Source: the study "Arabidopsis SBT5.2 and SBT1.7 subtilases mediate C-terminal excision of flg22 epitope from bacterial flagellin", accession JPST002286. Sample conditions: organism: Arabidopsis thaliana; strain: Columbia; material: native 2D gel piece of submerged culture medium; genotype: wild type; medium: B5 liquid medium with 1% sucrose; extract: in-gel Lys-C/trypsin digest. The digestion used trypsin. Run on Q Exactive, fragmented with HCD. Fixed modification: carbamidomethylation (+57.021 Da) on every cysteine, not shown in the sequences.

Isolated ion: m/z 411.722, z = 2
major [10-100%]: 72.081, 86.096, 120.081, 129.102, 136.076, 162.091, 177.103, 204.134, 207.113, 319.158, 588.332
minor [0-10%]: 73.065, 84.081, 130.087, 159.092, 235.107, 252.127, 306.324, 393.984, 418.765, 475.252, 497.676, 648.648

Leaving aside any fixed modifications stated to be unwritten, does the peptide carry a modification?
Negative.

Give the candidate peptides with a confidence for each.
FSLGVDGK
Certainty: 0.99

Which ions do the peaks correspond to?
72.08 -> immonium V | 84.08 -> immonium K-NH3 | 86.10 -> immonium L/I | 120.08 -> immonium F | 129.10 -> y1-H2O | 130.09 -> y1-NH3 | 204.13 -> y2 | 207.11 -> a2 | 235.11 -> b2 | 319.16 -> y3 | 475.25 -> y5 | 588.33 -> y6

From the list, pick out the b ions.
b2.